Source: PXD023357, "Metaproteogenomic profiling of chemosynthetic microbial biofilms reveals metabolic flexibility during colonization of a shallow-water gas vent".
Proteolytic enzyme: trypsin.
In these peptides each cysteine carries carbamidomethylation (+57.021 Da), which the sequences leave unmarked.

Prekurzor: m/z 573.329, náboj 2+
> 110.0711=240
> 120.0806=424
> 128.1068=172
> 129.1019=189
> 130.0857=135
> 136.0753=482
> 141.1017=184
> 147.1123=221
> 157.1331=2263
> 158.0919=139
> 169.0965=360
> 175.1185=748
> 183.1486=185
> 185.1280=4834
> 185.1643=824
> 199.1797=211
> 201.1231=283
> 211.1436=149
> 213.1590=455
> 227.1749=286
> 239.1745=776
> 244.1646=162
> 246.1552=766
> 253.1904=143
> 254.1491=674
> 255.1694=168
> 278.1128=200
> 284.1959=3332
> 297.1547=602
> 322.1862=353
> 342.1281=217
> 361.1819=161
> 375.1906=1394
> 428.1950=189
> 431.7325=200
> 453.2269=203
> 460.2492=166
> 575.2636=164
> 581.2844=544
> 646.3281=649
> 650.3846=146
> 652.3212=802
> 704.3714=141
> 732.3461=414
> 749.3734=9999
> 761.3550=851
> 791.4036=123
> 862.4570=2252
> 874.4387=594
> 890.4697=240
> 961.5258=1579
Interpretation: ALVLPAQMFR (0.99)
Mods: none; Chemical formula: C53H88N14O12S; Explained intensity: 80%; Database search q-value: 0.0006; Neutral mass: 1144.643 Da; Order taken from the database: A1-L2
Explained peaks: 175.1185 is y1, 322.1862 is y2, 453.2269 is y3, 581.2844 is y4, 652.3212 is y5, 749.3734 is y6, 375.1906 is y6 2+, 862.4570 is y7, 431.7325 is y7 2+, 961.5258 is y8, 185.1280 is b2, 284.1959 is b3, 158.0919 is y1-NH3, 732.3461 is y6-NH3, 157.1331 is a2, 141.1017 is PA-CO internal, 169.0965 is PA internal, 183.1486 is LP-CO internal, 185.1643 is LV-CO internal, 211.1436 is LP internal, 213.1590 is LV internal, 297.1547 is PAQ internal, 428.1950 is PAQM internal, 575.2636 is PAQMF internal, 120.0806 is Imm-F